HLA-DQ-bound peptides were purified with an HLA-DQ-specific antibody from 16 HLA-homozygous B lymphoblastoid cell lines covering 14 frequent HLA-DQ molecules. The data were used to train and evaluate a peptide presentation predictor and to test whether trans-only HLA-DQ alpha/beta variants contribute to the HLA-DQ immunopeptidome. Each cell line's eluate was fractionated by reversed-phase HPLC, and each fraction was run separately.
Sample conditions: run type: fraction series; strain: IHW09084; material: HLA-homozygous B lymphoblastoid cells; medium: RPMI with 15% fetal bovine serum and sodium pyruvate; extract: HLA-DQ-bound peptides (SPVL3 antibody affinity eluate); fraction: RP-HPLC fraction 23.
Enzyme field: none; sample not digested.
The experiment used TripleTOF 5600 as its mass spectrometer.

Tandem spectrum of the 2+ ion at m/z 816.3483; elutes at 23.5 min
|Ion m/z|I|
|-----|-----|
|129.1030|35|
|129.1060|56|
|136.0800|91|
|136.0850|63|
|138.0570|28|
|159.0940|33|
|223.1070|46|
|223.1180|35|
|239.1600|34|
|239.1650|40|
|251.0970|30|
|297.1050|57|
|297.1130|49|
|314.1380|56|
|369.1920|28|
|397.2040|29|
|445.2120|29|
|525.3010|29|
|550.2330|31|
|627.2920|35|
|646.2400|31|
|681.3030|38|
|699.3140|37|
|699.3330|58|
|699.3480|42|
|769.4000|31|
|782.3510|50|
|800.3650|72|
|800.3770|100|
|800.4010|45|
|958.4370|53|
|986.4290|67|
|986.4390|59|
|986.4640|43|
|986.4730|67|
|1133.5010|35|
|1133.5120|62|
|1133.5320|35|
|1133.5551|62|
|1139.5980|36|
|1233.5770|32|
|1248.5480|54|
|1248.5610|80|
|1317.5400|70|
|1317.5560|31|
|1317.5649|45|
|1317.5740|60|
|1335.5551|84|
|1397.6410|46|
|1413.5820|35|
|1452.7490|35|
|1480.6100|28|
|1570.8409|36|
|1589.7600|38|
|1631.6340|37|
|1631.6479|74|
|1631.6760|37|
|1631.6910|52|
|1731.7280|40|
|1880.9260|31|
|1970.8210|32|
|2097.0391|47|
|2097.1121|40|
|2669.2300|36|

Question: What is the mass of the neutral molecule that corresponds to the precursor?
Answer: 1630.682 Da, found by subtracting 1.00728 from the m/z and multiplying the difference by 2.

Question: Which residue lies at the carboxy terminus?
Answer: Aspartate, i.e. D.

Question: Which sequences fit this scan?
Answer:
  SPEKGAETWFDSYD (99%)

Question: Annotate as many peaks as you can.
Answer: b8 800.3770; b12-H2O 1317.5740; b7 699.3330; y2 297.1050; b3 314.1380; b11 1248.5480; p 1631.6910; b9 986.4640; b10 1133.5320; W immonium 159.0940; y5 646.2400; b13-H2O 1480.6100

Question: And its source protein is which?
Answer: Bis(monoacylglycero)phosphate synthase CLN5 (CLN5, O75503), residues 217 to 230.